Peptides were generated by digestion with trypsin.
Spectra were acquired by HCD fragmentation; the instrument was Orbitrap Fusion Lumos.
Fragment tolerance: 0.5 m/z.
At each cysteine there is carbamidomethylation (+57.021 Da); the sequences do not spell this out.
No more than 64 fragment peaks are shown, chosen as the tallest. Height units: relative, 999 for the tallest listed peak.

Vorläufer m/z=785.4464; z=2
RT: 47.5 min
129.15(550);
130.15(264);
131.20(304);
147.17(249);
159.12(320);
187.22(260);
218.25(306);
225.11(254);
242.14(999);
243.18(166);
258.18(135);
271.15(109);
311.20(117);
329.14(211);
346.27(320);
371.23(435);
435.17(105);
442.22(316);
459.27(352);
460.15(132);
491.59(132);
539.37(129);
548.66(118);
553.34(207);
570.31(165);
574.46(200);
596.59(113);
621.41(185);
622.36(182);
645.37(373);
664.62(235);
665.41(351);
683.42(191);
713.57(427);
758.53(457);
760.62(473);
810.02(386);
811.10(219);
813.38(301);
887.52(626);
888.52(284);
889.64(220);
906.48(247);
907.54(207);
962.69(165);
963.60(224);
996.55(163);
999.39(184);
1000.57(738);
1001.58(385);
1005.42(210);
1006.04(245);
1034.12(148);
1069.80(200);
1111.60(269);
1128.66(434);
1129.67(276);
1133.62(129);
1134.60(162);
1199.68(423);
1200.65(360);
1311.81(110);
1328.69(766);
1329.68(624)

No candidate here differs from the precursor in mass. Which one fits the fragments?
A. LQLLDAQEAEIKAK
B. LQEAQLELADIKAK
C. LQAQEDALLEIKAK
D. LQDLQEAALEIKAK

B
Series b and y, matched ions: 8 for A, 20 for B, 11 for C and 8 for D.

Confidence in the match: 0.99
Interpreted peaks:
- 129.15: y1-H2O
- 147.17: y1
- 218.25: y2
- 225.11: b2-NH3
- 242.14: b2
- 329.14: y3-NH3
- 346.27: y3
- 371.23: b3
- 442.22: b4
- 459.27: y4
- 460.15: y4 isotope
- 553.34: b5-NH3
- 570.31: b5
- 574.46: y5
- 645.37: y6
- 683.42: b6
- 758.53: y7
- 887.52: y8
- 888.52: y8 isotope
- 996.55: b9
- 1000.57: y9
- 1001.58: y9 isotope
- 1111.60: b10
- 1128.66: y10
- 1129.67: y10 isotope
- 1199.68: y11
- 1200.65: y11 isotope
- 1328.69: y12
- 1329.68: y12 isotope